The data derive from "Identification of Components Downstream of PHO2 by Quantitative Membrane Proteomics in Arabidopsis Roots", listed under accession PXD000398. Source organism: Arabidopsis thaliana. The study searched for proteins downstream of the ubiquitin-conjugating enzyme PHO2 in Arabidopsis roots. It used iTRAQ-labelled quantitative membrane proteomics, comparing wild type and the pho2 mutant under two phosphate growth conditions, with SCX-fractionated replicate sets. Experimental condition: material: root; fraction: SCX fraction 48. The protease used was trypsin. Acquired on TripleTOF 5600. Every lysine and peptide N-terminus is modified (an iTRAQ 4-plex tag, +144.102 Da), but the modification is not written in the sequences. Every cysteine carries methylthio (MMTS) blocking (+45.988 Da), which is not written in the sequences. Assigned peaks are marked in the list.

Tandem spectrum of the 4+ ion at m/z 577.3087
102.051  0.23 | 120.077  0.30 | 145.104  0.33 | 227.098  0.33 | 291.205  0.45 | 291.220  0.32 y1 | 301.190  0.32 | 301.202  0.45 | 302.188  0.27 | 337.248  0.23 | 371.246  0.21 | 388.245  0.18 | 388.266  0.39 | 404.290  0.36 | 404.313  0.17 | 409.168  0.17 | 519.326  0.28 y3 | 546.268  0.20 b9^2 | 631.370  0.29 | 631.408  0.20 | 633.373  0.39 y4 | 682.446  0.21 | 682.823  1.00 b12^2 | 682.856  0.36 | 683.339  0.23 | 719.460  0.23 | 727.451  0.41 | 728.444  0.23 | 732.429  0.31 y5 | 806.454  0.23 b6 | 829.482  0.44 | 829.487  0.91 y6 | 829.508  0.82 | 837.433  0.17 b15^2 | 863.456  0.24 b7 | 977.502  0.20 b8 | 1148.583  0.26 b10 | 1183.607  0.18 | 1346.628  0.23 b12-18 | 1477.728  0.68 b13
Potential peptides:
1) RPGGFFGNNGSEIPVNDLK [near certain, 99%]
Mods: only the fixed ones | Chemical formula: C97[13C]6H160N28[15N]2O30 | Matched intensity: 41% | Bonds covered: 11 of 18 | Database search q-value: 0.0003 | Precursor neutral mass: 2305.206 Da | Residues whose order the peaks leave open: R1-F6, S11-E12, D17-L18